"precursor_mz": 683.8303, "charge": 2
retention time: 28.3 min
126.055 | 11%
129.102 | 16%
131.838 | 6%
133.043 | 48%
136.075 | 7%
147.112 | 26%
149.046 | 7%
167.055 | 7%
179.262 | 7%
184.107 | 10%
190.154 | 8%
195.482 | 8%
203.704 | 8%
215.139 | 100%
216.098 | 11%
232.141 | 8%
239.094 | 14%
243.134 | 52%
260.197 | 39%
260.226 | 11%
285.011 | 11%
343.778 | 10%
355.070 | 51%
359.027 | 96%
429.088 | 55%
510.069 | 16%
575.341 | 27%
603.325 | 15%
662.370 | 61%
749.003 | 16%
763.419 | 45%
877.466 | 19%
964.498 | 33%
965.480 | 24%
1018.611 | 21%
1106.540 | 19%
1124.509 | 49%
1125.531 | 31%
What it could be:
1. LEC[Carbamidomethyl]SNTSSEVLK [confident, 99%]
Modified residues: carbamidomethylation on C3; Elemental formula: C55H95N15O23S; Calculated mass: 1365.6446 Da; Explained intensity: 52%; Backbone bonds with an ion: 8 of 11; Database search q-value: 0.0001; From protein: EH domain-containing protein (PF3D7_0304200, Q9NLB8); Protein positions: 141-152; Order not fixed by the main ion series: L1-E2, S8-V10
Assigned peaks: 129.10 -> y(1)-H2O, 133.04 -> C(cam) immonium, 147.11 -> y(1), 215.14 -> a(2), 216.10 -> int(NT), 243.13 -> b(2), 260.20 -> y(2), 575.34 -> y(5), 662.37 -> y(6), 763.42 -> y(7), 877.47 -> y(8), 964.50 -> y(9), 1124.51 -> y(10)

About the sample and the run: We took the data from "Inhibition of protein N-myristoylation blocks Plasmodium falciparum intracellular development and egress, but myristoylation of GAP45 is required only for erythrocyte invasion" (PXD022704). The sample was prepared from Plasmodium falciparum 3D7. Saponin-lysed parasites; YnMyr-labelled proteins clicked to AzTB biotin, neutravidin-enriched, reduced, alkylated, on-bead trypsin digested, StageTip desalted; nanoLC C18 50 cm, Q Exactive DDA HCD, label-free quantification. Experimental condition: strain: 3D7; material: schizont-stage parasites (saponin-lysed infected erythrocytes); treatment: vehicle (DMSO); time: 11 hours labelling, 34 to 45 hours post-invasion; medium: RPMI 1640 with Albumax II; extract: YnMyr-labelled proteins, neutravidin enriched. Enzyme used for proteolysis: trypsin. For these measurements the instrument was Q Exactive.